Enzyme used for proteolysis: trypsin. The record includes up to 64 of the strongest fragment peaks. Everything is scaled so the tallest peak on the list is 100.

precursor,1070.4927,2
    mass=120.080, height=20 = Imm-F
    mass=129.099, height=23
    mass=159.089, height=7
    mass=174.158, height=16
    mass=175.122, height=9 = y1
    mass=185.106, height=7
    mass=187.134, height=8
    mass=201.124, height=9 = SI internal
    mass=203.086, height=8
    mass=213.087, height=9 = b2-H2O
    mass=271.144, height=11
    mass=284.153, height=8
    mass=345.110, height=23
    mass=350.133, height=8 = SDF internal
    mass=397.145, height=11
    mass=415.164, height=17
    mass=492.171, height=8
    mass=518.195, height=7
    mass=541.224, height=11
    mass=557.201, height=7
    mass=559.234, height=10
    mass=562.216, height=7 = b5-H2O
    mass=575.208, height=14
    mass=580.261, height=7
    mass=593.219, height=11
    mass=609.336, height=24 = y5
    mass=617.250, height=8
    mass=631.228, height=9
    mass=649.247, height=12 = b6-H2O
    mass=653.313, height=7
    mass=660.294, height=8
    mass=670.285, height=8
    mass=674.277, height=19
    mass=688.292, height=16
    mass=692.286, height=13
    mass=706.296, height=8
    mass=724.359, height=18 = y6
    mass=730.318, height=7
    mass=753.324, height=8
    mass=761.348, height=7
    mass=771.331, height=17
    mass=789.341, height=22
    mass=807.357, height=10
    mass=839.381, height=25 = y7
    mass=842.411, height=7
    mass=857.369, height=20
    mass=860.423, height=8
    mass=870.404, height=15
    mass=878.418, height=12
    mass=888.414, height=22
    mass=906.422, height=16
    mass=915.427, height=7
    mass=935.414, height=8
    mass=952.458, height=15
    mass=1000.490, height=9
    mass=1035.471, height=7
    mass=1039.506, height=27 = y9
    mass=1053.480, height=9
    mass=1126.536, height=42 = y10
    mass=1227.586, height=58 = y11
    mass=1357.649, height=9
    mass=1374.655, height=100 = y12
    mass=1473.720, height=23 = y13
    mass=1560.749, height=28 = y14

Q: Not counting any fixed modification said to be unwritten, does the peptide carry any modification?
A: The answer is no.

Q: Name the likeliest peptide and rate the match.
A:
1. ETSDFSVFTSSIDDAYSLR (confidence 99%)

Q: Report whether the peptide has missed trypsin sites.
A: Count: 0.